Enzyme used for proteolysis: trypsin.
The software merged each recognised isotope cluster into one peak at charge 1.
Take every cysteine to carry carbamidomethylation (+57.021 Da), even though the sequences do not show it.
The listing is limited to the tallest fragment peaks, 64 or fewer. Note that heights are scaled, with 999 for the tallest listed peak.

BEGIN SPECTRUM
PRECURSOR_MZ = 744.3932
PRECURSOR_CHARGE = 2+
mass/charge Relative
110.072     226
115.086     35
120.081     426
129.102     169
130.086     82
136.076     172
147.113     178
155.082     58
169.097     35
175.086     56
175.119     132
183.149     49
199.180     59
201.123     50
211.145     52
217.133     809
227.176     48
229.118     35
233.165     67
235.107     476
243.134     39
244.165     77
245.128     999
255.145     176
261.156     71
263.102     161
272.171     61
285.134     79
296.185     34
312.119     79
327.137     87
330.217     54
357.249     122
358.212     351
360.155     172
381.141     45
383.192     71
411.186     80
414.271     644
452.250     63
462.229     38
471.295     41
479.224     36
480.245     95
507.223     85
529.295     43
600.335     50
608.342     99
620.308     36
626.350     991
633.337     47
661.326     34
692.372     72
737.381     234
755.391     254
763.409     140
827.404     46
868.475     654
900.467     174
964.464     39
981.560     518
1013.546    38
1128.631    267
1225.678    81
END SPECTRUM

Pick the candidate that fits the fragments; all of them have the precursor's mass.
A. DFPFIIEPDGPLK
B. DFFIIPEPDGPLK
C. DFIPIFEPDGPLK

Option: A; peptide: DFPFIIEPDGPLK. Ion matches (b and y): 14 for A, 8 for B and 8 for C.

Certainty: 99%
Matched peaks:
| m/z | ion |
|---|---|
| 120.08 | imm(F) |
| 129.10 | y1-H2O |
| 130.09 | y1-NH3 |
| 147.11 | y1 |
| 155.08 | internal GP |
| 183.15 | internal PL-CO |
| 199.18 | internal II-CO |
| 211.15 | internal PL |
| 217.13 | internal FP-CO |
| 227.18 | internal II |
| 235.11 | a2 |
| 243.13 | internal IE |
| 245.13 | internal FP |
| 263.10 | b2 |
| 357.25 | y3 |
| 358.21 | internal PFI |
| 360.16 | b3 |
| 383.19 | internal DGPL |
| 414.27 | y4 |
| 471.30 | internal PFII |
| 480.25 | internal PDGPL |
| 507.22 | b4 |
| 529.30 | y5 |
| 600.34 | internal PFIIE |
| 608.34 | y6-H2O |
| 620.31 | b5 |
| 626.35 | y6 |
| 737.38 | y7-H2O |
| 755.39 | y7 |
| 868.48 | y8 |
| 981.56 | y9 |
| 1128.63 | y10 |
| 1225.68 | y11 |